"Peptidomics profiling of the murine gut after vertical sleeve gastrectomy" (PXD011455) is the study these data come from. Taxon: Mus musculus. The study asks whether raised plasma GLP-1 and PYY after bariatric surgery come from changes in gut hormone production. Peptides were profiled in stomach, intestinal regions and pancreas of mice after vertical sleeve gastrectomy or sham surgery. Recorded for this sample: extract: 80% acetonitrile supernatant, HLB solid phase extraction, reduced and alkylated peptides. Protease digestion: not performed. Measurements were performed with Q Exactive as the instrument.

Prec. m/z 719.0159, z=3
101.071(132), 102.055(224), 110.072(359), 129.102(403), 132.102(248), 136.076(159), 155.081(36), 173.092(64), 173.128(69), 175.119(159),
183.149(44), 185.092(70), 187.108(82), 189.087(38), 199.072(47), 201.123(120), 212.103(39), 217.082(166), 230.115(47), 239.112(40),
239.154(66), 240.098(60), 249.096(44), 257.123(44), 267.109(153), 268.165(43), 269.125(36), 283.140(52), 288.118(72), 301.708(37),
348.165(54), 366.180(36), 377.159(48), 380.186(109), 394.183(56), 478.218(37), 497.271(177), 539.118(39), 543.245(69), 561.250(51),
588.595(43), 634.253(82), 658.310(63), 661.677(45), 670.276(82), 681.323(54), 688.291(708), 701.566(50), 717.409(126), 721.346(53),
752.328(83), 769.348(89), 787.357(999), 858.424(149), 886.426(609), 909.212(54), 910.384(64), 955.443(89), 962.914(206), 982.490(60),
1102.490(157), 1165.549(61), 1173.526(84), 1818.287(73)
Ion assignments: y1 +L = 132.102, y4 +HEV = 497.271, y8 = 982.490, b6 = 688.291, b7 +V = 787.357, b7²⁺ = 394.183, b8 +V = 886.426, b10 +SE = 1102.490, y10-NH3 = 1165.549, b6-H2O = 670.276, b7-H2O = 769.348, b9-H2O = 955.443, b10-NH3²⁺ = 543.245, a1 = 102.055, AT-H2O internal = 155.081, AT internal = 173.092, VS internal = 187.108, SE-CO internal = 189.087, SE-H2O internal = 199.072, TQ-H2O internal = 212.103, SE internal = 217.082, TQ internal = 230.115, HE-CO internal = 239.112, HE-H2O internal = 249.096, QQ internal = 257.123, HE internal = 267.109, SEA internal = 288.118, imm(Q) = 101.071, imm(H) = 110.072
Best hit: ETRDGEVVSEATQQQHEVL
Estimated confidence: 90%
Molecular formula: C88H143N27O36
Calculated monoisotopic mass: 2154.0189 Da
Intensity explained: 63%
Cleavages seen: 7 of 18
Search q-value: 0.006
Protein match: Desmin (Des, P31001)
Location: 451-469
Organism: Mus musculus
Stretches of unproven order: E1-E6, S9-E10, T12-Q15, H16-V18